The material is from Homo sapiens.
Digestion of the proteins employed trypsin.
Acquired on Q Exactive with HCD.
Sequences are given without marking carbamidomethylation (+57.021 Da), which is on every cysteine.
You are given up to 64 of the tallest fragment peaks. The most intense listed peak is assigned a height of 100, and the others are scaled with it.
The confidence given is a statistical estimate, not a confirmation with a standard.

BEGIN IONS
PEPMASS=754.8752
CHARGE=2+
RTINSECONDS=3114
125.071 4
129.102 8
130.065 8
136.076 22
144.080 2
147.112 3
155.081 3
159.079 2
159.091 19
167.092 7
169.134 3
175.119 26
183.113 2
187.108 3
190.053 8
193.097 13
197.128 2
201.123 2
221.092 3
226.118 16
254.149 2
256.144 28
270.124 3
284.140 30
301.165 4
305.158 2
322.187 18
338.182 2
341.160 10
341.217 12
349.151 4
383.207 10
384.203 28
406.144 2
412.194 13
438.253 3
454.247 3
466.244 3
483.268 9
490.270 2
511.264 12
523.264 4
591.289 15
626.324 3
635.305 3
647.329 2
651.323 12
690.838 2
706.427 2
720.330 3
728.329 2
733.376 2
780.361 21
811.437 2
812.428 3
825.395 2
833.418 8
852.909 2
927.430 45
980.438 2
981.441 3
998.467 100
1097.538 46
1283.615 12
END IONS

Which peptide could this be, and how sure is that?
  AGPWVAFEQSNFR (secure, 99%)

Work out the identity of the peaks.
int(GP)	155.08
Imm-W	159.09
y1	175.12
b3	226.12
int(PW-CO)	256.14
int(PW)	284.14
y2-NH3	305.16
y2	322.19
int(GPW)	341.16
int(SNF)	349.15
int(PWV)	383.21
a4	384.20
b4	412.19
int(PWVA)	454.25
a5	483.27
b5	511.26
y4	523.26
y5	651.32
y11^2+	690.84
y6	780.36
y7	927.43
y8-NH3	981.44
y8	998.47
y9	1097.54
y10	1283.62

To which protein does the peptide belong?
Beta-crystallin B1 (CRYBB1, P53674), residues 98 to 110.